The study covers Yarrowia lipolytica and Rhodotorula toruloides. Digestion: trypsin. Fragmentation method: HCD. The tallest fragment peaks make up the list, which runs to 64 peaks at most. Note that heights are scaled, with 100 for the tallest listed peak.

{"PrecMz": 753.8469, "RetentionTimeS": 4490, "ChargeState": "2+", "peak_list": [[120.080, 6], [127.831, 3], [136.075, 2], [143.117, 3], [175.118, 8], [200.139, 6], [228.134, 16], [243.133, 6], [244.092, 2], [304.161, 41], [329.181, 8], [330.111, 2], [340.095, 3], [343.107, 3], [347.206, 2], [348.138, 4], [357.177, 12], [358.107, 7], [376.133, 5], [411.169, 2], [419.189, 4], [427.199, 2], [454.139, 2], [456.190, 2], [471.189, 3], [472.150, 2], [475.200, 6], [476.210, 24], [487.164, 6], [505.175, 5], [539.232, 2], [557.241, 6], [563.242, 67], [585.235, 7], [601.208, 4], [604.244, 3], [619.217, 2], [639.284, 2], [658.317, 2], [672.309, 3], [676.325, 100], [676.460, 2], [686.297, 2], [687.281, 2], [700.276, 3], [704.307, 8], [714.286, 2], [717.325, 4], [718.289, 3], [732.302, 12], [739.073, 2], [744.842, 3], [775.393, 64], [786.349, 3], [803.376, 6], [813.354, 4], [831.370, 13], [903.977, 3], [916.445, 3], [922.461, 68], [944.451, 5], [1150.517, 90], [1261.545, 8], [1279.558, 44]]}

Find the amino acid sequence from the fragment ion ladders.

The precursor appears at m/z 753.8469 with charge 2+; its neutral mass is 1505.679 Da.

For the y series, read from the C-terminus and start from water plus a proton (19.018):
y1 175.118: +156.100 = R
y2 304.161: +129.043 = E
y3 419.189: +115.028 = D
y4 476.210: +57.021 = G
y5 563.242: +87.032 = S
y6 676.325: +113.083 = L/I
y7 775.393: +99.068 = V
y8 922.461: +147.068 = F
y9 1150.517: +228.056 = C(+125.05)
y10 1279.558: +129.041 = E
Gap between the last y ion and the whole peptide (MH+): 227.13 = a gap that could be A + R, or L/I + N, or Q + V

b series, reading in from the N-terminus, initial value a proton (1.007):
b(n) 228.134: +227.127 = a gap that could be A + R, or L/I + N, or Q + V
b(n) 357.177: +129.043 = E
b(n) 585.235: +228.058 = C(+125.05)
b(n) 732.302: +147.067 = F
b(n) 831.370: +99.068 = V
b(n) 944.451: +113.081 = L/I

So far the sequence reads [227.127]EC(nem)FVLSGDER, with masses in place of the unread parts. L = Leu or Ile.

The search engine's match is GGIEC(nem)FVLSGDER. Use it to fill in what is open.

227.127: GGI, 227.127 by calculation
Calculated mass 1505.682 Da; observed 1505.679 Da.

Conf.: 0.99
Matched peaks: F immonium at 120.080, y1 at 175.118, a3 at 200.139, b3 at 228.134, int(IE) at 243.133, y2 at 304.161, a4 at 329.181, int(EC(nem)-CO) at 330.111, int(EC(nem)-H2O) at 340.095, int(C(nem)F-CO) at 348.138, b4 at 357.177, int(EC(nem)) at 358.107, int(C(nem)F) at 376.133, y3 at 419.189, int(IEC(nem)) at 471.189, int(C(nem)FV) at 475.200, y4 at 476.210, int(EC(nem)F-H2O) at 487.164, int(EC(nem)F) at 505.175, a5 at 557.241, y5 at 563.242, b5 at 585.235, int(EC(nem)FV) at 604.244, y6-H2O at 658.317, y6 at 676.325, a6 at 704.307, b6-H2O at 714.286, b6 at 732.302, p-H2O 2+ at 744.842, y7 at 775.393, a7 at 803.376, b7-H2O at 813.354, b7 at 831.370, y8 at 922.461, b8 at 944.451, y9 at 1150.517, y10-H2O at 1261.545, y10 at 1279.558